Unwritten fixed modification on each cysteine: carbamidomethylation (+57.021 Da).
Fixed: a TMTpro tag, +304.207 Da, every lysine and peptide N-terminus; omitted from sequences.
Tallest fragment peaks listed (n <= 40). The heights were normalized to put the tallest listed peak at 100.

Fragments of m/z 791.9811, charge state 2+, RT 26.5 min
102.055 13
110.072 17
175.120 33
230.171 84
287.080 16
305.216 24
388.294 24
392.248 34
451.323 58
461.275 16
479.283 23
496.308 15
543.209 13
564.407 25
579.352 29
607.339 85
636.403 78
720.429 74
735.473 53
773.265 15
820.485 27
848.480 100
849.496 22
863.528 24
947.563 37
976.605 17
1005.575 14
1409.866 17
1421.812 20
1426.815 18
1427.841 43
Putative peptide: SSQLQVGQK
Estimated confidence: high, 99%
Elemental formula: C56[13C]14H121N15[15N]4O21 | Error: +8.9 ppm | Bonds covered: 7 of 8 | From protein: 5-hydroxytryptamine receptor 2A (Htr2a, P35363) | Location: 421-429 | Taxon: Mus musculus | Stretches of unproven order: G7-Q8
Fragment matches: 451.323 y1 +K, 636.403 y3 +GQ, 735.473 y4 +V, 863.528 y5 +Q, 976.605 y6 +L, 392.248 b1 +S, 479.283 b2 +S, 607.339 b3 +Q, 720.429 b4 +L, 848.480 b5 +Q, 947.563 b6 +V, 461.275 b2-H2O, 579.352 a3, 820.485 a5, 305.216 cleaved tag

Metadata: Taxonomy: Mus musculus. Sample conditions: material: medial prefrontal cortex. The protease used was trypsin. Data were collected on Orbitrap Fusion Lumos.